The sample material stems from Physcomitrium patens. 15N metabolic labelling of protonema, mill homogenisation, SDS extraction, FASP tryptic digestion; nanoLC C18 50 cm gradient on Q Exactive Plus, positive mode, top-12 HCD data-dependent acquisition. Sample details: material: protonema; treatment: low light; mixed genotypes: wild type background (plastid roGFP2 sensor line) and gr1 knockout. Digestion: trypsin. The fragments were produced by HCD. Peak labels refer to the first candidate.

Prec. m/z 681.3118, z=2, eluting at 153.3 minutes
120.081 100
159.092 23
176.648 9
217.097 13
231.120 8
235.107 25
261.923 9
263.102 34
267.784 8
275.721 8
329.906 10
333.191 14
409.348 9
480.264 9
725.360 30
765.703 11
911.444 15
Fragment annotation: 333.191 (y2); 480.264 (y3); 725.360 (y6); 911.444 (y7); 263.102 (b2); 235.107 (a2); 120.081 (Imm-F); 159.092 (Imm-W)
Best hit: FDSTWSGTFWK, secure
PTMs: none
Precursor mass error: +0.2 ppm
Matched intensity: 75%
Observed mass: 1360.609 Da
Residues the ladder does not order: F1-D2, S3-T4, S6-T8, W10-K11